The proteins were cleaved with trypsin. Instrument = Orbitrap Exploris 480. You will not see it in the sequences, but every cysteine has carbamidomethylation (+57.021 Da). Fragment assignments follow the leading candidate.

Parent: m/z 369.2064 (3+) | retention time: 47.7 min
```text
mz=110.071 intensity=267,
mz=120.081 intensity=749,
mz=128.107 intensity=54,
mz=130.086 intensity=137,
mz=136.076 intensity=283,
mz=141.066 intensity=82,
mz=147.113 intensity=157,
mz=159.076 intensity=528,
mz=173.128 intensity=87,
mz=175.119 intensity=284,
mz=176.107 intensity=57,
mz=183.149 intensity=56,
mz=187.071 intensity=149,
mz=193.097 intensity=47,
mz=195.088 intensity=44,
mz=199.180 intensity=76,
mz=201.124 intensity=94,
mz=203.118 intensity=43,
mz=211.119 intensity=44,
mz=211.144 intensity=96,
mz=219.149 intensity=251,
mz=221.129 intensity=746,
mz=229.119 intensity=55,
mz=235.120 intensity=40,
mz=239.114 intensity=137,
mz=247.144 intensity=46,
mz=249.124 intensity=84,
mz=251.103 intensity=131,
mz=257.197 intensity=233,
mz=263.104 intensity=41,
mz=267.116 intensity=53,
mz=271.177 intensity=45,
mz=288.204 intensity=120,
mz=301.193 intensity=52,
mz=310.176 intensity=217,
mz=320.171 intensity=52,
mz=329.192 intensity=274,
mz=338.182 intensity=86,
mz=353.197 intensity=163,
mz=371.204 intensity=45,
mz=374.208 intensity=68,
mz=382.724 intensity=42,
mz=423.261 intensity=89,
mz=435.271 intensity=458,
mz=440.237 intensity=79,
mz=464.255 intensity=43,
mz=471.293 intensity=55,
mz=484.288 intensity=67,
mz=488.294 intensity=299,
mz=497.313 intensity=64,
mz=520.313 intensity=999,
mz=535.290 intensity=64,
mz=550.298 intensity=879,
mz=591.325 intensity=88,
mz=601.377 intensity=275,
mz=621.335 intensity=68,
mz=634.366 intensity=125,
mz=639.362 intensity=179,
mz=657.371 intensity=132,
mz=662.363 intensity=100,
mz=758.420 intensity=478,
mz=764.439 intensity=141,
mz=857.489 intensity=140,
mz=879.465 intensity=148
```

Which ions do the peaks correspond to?
y1	147.113
y2	310.176
y3	423.261
y4	520.313
y5	657.371
y5++	329.192
y6	758.420
y7	857.489
b2	249.124
y1-NH3	130.086
y6-NH3++	371.204
a2	221.129
internal VT-CO	173.128
internal PL-CO	183.149
internal VT	201.124
internal TH-CO	211.119
internal PL	211.144
internal FV-CO	219.149
internal HP	235.120
internal TH	239.114
internal FV	247.144
internal VTH-H2O	320.171
internal VTH	338.182
internal PLY	374.208
Imm-H	110.071
Imm-F	120.081
Imm-Y	136.076

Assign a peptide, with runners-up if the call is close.
TFVTHPLYK (prob. 99%)

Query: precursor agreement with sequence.
Theoretical m/z 369.2062; mass error +0.5 ppm.

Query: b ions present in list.
b2.

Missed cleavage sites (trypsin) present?
None.